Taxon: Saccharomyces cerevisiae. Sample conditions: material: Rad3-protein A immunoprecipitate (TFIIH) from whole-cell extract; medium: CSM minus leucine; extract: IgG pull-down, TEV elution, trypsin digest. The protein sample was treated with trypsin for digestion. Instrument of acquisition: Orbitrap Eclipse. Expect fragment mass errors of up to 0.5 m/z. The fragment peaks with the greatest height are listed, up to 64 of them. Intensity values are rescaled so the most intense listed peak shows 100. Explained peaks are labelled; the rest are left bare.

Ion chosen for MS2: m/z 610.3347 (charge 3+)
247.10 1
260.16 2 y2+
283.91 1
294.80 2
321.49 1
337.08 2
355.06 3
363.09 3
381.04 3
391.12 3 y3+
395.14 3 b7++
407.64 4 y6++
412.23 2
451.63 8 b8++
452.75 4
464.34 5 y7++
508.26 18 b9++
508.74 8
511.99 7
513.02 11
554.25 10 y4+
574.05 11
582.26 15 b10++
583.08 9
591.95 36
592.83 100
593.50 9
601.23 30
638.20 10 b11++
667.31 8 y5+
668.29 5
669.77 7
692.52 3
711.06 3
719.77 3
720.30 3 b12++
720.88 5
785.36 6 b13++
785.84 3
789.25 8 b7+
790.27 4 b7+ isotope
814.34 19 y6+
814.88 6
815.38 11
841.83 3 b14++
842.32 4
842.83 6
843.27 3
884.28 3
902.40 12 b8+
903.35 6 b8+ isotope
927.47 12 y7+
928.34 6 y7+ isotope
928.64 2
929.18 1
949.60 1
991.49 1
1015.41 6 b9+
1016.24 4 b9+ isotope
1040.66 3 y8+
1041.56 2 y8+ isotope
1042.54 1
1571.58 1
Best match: TTVENPFILFLYMIK (confidence 99%)
Modifications: none; Precursor mass error: -1.2 ppm; Cleavages seen: 8 of 14; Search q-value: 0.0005; Protein: Cargo-transport protein YPP1 (YPP1, P46951); Species: Saccharomyces cerevisiae